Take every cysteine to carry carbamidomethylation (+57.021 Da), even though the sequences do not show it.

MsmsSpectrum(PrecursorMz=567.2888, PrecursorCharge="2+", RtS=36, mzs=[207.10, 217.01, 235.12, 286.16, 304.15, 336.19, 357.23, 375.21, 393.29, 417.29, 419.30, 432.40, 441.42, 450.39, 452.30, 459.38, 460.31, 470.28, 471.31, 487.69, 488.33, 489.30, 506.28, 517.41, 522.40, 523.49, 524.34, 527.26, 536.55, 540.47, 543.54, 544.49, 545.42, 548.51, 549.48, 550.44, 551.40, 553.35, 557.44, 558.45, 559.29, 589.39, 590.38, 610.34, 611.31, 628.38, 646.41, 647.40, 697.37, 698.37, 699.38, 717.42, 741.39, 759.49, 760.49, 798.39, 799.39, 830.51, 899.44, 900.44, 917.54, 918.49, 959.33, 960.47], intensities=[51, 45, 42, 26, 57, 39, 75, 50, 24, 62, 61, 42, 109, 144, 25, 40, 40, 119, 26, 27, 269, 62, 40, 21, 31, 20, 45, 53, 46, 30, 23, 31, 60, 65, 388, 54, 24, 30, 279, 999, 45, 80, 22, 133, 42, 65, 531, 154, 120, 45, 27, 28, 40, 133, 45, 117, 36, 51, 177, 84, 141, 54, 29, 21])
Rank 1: SQ[+0.9840]SALGTAIER (0.98)
PTMs: deamidation on Q2; Molecular formula: C46H80N14O19; Error: -8.3 ppm; Share of listed intensity explained: 53%; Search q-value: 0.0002; Measured neutral mass: 1132.563 Da
Assignments: y3 = 417.29, y5 = 589.39, y6 = 646.41, y7 = 759.49, y9 = 917.54, b4 = 375.21, b6 = 545.42, b8 = 717.42, y7-18 = 741.39, y9-18^2 = 450.39, b4-18 = 357.23, b6-18 = 527.26, a5 = 460.31, b5-18 or y4-18 = 470.28, y4 or b5 = 488.33, parent-18^2 = 558.45, y5 isotope = 590.38, y6 isotope = 647.40, y7 isotope = 760.49, y9 isotope = 918.49

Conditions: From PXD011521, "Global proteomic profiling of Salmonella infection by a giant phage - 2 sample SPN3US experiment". Peptides were generated by digestion with trypsin. For these measurements the instrument was LTQ Orbitrap Velos. Low-resolution MS/MS; allow 0.5 m/z on fragment masses.